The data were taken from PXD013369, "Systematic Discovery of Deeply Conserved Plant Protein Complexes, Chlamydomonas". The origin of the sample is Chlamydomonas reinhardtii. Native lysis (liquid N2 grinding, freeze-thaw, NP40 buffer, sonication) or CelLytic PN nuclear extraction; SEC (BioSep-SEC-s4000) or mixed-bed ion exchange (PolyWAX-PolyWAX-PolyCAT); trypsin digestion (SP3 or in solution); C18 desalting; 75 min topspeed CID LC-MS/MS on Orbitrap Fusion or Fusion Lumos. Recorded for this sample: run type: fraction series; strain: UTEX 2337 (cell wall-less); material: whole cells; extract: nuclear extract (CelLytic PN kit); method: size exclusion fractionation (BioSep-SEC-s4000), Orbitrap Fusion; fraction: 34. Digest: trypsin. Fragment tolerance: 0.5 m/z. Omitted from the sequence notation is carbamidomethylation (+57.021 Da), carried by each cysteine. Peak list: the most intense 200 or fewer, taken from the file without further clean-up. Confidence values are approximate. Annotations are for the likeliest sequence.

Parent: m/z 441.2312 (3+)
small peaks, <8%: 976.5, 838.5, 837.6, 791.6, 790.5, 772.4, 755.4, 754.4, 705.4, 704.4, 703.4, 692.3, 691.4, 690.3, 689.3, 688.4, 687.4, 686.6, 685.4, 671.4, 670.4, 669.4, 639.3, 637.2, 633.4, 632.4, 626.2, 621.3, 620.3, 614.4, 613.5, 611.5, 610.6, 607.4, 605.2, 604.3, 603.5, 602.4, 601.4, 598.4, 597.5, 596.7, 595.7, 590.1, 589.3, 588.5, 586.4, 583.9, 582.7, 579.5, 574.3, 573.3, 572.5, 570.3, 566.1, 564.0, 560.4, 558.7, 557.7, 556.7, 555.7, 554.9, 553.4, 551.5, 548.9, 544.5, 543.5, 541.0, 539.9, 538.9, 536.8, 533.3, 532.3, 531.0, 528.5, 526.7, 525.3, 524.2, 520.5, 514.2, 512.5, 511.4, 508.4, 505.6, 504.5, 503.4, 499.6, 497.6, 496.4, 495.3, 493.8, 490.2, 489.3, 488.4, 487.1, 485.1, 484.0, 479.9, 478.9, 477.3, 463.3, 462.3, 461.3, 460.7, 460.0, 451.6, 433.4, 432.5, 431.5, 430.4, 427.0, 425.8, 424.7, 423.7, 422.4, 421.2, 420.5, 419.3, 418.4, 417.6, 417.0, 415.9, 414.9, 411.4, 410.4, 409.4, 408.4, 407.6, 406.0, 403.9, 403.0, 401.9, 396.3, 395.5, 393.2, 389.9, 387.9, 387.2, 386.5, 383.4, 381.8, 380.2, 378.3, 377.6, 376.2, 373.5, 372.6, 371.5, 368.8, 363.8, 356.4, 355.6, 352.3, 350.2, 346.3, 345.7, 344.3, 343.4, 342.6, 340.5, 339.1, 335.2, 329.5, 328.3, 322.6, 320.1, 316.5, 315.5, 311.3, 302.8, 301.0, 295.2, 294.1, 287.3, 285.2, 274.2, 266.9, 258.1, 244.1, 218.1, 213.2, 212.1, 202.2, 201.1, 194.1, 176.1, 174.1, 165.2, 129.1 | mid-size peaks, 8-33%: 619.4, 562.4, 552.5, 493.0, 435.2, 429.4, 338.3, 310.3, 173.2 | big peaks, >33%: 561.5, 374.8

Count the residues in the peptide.
The peptide is 12 residues long.

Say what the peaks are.
y3: 346.3
y4: 461.3
y5: 532.3
y6: 619.4
y7: 690.3
y8++: 419.3
y9++: 493.0
y10++: 561.5
y10+++: 374.8
b3: 338.3
b5: 632.4
b6: 703.4
b6++: 352.3
b11++: 588.5
y10-H2O++: 552.5
a2: 173.2
a5: 604.3
a3 or y6++: 310.3
precursor-H2O+++: 435.2
y4 M+1: 462.3
y5 M+1: 533.3
y6 M+1: 620.3
b5 M+1: 633.4
b6 M+1: 704.4

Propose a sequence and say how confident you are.
TVHFFASADKAK (confidence 99%)

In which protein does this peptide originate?
NAD-dependent epimerase/dehydratase domain-containing protein (CHLRE_10g440050v5, A8IIK4), residues 296 to 307; the same sequence is also encoded elsewhere (other genes: 1).

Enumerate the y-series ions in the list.
y3, y4, y5, y6, y7, y8, y9 and y10.

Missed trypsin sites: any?
Missed cleavage count: 1; located after K10.